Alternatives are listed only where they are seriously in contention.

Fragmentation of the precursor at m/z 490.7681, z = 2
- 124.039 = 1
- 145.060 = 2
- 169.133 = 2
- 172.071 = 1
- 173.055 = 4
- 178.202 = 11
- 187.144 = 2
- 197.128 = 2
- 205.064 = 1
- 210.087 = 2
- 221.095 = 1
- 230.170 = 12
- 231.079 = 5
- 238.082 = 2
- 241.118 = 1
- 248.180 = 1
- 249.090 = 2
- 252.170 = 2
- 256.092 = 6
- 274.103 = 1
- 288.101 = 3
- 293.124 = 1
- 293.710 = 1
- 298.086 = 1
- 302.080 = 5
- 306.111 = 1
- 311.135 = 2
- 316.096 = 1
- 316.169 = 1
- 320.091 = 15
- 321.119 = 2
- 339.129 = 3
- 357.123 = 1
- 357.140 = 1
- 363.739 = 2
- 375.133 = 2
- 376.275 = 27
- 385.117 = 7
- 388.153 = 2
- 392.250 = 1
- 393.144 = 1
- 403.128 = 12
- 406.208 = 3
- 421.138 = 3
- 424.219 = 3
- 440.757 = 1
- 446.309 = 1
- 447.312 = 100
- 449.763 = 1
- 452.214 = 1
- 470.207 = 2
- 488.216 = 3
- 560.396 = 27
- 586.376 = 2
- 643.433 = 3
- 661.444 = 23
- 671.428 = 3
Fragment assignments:
- 447.312: y2
- 376.275: y1
- 560.396: y3
- 661.444: y4
- 320.091: b3
- 403.128: b4-H2O
- 230.170: cleaved tag
- 256.092: b3-CH4SO
- 302.080: b3-H2O
- 231.079: int(M(ox)T-H2O)
- 173.055: b2
- 288.101: int(GM(ox)T-H2O)
- 421.138: b4
- 643.433: y4-H2O
- 249.090: int(M(ox)T)
- 145.060: a2
- 205.064: int(GM(ox))
- 221.095: int(M(ox)T-CO)
- 393.144: a4
- 357.140: b4-CH4SO
- 306.111: int(GM(ox)T)
Match: DGM(ox)TIAK(tmt) 98%
Matched intensity: 77% | Cleavages seen: 5 of 6 | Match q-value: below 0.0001 | Organism: Mus musculus | Measured neutral mass: 979.522 Da | Order not shown by the fragments: D1-G2

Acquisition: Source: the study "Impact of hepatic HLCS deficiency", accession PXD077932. The sample was prepared from Mus musculus. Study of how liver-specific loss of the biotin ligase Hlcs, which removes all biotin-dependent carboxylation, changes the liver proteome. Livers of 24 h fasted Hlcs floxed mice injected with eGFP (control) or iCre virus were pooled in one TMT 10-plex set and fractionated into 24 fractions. Experimental condition: run type: fraction series; material: liver; genotype: Hlcs floxed; time: 24 h fasted; tmt mix: eGFP-injected control and iCre-injected Hlcs liver knockout; fraction: 24. Digestion was done with trypsin. Tandem mass spectra were obtained on Orbitrap Fusion Lumos by means of HCD fragmentation.